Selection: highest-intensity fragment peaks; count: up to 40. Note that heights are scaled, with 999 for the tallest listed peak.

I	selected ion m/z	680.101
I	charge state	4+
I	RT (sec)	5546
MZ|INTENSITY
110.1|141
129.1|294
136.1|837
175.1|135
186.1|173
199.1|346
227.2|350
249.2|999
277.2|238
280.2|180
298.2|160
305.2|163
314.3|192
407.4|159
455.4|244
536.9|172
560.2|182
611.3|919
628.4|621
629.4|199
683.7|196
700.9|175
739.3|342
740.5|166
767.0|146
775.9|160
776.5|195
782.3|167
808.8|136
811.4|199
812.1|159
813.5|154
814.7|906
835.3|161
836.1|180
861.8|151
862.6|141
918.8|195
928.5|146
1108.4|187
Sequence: YLPESMDIVHYVDNLDGKPLLTGK [90%]
Mods: none
Formula: C123H193N29O38S
Calculated mass: 2716.3782 Da
Bond coverage: 8 of 23
Observed mass: 2716.375 Da
Annotated peaks: 110.1 [immonium H], 129.1 [y1-H2O], 136.1 [immonium Y], 186.1 [y2-H2O], 249.2 [a2], 277.2 [b2], 305.2 [y3], 407.4 [y8 2+], 611.3 [y6-NH3], 628.4 [y6], 629.4 [y6 13C], 739.3 [y20 3+], 767.0 [y14 2+], 782.3 [y21 3+ or b13 2+], 813.5 [y8], 814.7 [y22 3+], 835.3 [y15 2+], 928.5 [y9], 1108.4 [y20 2+]

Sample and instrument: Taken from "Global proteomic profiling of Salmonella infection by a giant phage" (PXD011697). Experimental condition: organism: Salmonella enterica serovar Typhimurium; material: cells; medium: M9CA medium with glucose. Proteolysis: trypsin. Instrument for these spectra: Orbitrap Fusion Lumos. Fragments were measured at unit resolution, so match them within 0.5 m/z.